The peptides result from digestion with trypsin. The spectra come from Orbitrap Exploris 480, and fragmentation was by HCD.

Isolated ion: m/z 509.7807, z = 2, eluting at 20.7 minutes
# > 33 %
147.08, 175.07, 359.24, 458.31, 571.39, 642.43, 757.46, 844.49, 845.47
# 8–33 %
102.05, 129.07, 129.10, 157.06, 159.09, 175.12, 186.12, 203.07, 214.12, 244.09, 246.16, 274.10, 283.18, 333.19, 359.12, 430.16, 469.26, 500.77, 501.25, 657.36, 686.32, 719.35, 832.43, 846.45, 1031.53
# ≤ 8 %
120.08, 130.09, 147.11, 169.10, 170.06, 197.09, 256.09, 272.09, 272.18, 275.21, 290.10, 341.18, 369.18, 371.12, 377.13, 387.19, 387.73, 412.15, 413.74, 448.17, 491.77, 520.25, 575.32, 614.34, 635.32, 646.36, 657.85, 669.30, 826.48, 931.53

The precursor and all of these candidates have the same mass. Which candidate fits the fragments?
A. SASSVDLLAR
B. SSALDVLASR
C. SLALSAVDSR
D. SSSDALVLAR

Best fit: D

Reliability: 99%
Labelled peaks: [(147.08, "a2"), (157.06, "b2-H2O"), (175.07, "b2"), (175.12, "y1"), (203.07, "internal SD"), (244.09, "b3-H2O"), (246.16, "y2"), (256.09, "internal SDA-H2O"), (272.09, "internal SSD-H2O"), (274.10, "internal SDA"), (290.10, "internal SSD"), (359.12, "b4-H2O"), (359.24, "y3"), (377.13, "b4"), (387.19, "internal SDAL"), (413.74, "y8-H2O(2+)"), (430.16, "b5-H2O"), (448.17, "b5"), (458.31, "y4"), (571.39, "y5"), (642.43, "y6"), (757.46, "y7"), (826.48, "y8-H2O"), (844.49, "y8"), (931.53, "y9")]